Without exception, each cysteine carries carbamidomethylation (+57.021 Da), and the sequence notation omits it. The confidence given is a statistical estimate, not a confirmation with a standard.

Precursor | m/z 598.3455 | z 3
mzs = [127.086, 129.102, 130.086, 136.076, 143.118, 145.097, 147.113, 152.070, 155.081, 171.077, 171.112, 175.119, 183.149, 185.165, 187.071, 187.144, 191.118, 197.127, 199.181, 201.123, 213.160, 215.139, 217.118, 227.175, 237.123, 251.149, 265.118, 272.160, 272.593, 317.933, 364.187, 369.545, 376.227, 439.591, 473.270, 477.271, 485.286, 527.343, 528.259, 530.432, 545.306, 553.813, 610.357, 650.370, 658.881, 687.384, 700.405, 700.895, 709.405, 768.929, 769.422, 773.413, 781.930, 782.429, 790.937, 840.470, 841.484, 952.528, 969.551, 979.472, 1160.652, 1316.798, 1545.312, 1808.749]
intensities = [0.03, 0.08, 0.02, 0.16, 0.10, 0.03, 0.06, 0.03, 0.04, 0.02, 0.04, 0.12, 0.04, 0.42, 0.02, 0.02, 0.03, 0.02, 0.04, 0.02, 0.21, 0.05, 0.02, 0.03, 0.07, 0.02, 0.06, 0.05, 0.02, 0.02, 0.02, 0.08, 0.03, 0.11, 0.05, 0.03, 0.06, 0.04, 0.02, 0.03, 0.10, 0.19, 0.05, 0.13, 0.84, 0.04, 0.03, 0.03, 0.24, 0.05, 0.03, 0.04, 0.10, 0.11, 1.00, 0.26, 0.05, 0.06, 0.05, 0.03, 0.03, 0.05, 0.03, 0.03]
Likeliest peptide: IVYTPLHGTGNLPVRR
Estimated probability: 0.99
Also possible: none close
Mods: none
Precursor error: +2.2 ppm
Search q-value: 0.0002
Protein match: Phosphoglucomutase (ANACAC_02851, B0MH89)
Residues: 232-247
Residues the ladder does not order: G8-L12, P13-R15
Annotation: 136.08 Imm-Y, 175.12 y1, 185.17 a2, 197.13 int. PV, 213.16 b2, 237.12 int. YT-CO, 251.15 int. LH, 265.12 int. YT, 364.19 int. VYT, 376.23 b3, 473.27 y13^3+, 477.27 b4, 485.29 y9^2+, 527.34 y4, 553.81 y10^2+, 610.36 y11^2+, 650.37 y12-NH3^2+, 658.88 y12^2+, 700.41 y13-H2O^2+, 700.90 y13-NH3^2+, 709.41 y13^2+, 781.93 y14-H2O^2+, 782.43 y14-NH3^2+, 790.94 y14^2+, 840.47 y15^2+, 952.53 y9-NH3, 969.55 y9

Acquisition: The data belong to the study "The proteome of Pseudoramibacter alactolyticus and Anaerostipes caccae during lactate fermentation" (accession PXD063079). Organisms in this study: Anaerostipes caccae and Pseudoramibacter alactolyticus. Sample details: material: cells; time: mid-exponential phase. Digestion protease: trypsin. MS2 spectra: HCD, acquired on Q Exactive.